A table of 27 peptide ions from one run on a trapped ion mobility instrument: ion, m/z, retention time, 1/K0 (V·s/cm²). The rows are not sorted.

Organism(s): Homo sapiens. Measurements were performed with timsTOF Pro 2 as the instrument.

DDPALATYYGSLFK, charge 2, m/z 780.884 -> 1/K0 1.060, RT 87.8 min
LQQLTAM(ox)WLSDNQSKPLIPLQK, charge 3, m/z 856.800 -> 1/K0 1.001, RT 81.6 min
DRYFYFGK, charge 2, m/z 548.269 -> 1/K0 0.922, RT 56.0 min
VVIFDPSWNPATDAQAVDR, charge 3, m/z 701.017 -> 1/K0 0.973, RT 84.4 min
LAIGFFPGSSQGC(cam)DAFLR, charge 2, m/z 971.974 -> 1/K0 1.166, RT 90.8 min
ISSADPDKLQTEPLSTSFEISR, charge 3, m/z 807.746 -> 1/K0 0.959, RT 70.4 min
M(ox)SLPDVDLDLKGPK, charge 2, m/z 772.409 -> 1/K0 1.063, RT 65.0 min
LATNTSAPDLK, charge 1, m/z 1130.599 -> 1/K0 1.422, RT 40.1 min
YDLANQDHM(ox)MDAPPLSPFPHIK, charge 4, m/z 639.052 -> 1/K0 0.923, RT 72.0 min
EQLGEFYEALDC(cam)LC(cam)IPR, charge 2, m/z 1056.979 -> 1/K0 1.193, RT 97.1 min
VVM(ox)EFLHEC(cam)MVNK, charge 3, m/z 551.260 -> 1/K0 0.887, RT 56.3 min
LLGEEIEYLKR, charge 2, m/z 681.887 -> 1/K0 1.042, RT 62.3 min
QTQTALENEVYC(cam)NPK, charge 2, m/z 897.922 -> 1/K0 1.128, RT 50.1 min
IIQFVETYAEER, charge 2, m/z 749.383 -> 1/K0 1.071, RT 69.3 min
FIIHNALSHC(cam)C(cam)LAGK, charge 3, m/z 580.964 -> 1/K0 0.886, RT 51.7 min
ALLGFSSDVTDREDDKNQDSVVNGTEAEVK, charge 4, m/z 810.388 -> 1/K0 1.065, RT 66.5 min
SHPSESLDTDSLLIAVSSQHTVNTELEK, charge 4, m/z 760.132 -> 1/K0 0.998, RT 76.8 min
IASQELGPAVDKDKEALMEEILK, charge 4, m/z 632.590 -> 1/K0 0.916, RT 79.6 min
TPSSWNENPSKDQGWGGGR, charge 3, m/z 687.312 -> 1/K0 0.904, RT 44.6 min
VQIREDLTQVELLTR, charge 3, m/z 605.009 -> 1/K0 0.851, RT 73.5 min
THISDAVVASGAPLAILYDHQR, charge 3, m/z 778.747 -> 1/K0 1.120, RT 76.8 min
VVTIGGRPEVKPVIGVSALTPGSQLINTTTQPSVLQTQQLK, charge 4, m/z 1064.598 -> 1/K0 1.126, RT 85.1 min
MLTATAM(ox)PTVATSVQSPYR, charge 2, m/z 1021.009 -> 1/K0 1.215, RT 62.2 min
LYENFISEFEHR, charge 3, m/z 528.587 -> 1/K0 0.831, RT 75.7 min
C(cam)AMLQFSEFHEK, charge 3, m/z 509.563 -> 1/K0 0.834, RT 60.4 min
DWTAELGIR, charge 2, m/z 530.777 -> 1/K0 0.857, RT 75.3 min
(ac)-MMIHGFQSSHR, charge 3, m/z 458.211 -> 1/K0 0.764, RT 53.6 min